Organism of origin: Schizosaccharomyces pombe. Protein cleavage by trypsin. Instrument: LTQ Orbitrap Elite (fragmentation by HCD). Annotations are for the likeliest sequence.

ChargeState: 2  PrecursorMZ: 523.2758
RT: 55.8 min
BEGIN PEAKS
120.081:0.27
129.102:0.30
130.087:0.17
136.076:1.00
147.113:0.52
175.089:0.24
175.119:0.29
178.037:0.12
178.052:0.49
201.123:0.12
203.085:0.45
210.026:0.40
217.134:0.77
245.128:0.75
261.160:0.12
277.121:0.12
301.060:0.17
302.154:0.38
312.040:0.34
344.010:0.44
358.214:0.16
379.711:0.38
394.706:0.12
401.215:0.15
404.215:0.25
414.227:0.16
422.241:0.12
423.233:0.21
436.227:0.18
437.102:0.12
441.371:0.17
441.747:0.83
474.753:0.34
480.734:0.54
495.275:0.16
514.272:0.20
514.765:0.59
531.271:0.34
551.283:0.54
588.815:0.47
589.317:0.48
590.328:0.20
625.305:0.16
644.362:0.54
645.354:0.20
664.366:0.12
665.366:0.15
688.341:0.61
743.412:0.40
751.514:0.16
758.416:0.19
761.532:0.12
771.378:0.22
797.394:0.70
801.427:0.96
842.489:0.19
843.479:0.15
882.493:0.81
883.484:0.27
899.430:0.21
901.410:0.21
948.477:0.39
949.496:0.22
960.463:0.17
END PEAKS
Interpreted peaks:
  147.113 y1
  422.241 y3
  551.283 y4
  688.341 y5
  801.427 y6
  401.215 y6++
  948.477 y7
  474.753 y7++
  245.128 b2
  358.214 b3
  495.275 b4
  771.378 b6
  899.430 b7
  129.102 y1-H2O
  130.087 y1-NH3
  217.134 a2
  514.272 precursor-H2O++
  514.765 precursor-NH3++
  120.081 F immonium
Matches:
1. PFLHEFQK | confident
Modifications: none; Formula: C51H72N12O12; Error: -2.1 ppm; Cleavages seen: 7 of 7; Species: Schizosaccharomyces pombe; Termini: one end was not made by the enzyme